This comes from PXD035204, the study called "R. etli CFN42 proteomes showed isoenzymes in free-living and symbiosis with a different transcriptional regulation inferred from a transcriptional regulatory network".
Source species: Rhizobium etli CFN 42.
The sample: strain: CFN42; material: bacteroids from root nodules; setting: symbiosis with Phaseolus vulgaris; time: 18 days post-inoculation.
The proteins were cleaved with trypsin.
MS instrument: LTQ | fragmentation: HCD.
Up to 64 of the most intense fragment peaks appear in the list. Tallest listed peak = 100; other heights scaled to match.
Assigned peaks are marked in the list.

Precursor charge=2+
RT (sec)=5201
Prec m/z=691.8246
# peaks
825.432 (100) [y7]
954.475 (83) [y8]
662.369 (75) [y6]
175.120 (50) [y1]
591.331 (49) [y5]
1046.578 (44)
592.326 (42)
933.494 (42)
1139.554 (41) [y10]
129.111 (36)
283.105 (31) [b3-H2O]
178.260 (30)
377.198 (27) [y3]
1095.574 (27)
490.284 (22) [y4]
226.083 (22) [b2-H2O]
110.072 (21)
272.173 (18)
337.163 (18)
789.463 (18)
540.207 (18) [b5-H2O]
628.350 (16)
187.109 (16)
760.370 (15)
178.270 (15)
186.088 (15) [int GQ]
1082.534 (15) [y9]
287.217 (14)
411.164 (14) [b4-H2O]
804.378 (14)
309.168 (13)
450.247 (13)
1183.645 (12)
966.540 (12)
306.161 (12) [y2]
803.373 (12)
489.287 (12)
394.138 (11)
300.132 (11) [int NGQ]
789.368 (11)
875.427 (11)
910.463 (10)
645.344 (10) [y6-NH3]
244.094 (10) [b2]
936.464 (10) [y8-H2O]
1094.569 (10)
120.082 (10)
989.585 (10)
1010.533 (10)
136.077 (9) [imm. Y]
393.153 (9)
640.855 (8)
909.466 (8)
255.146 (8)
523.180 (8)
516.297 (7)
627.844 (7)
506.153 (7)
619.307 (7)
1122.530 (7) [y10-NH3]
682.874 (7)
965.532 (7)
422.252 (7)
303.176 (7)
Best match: ENGQEYATLAMR
Probability: 0.99
Not ruled out: none close
Modifications: none
Formula: C57H91N17O21S
Mass error: +3.6 ppm
Share of listed intensity explained: 50%
Taxon: Rhizobium etli
Order not shown by the fragments: E1-N2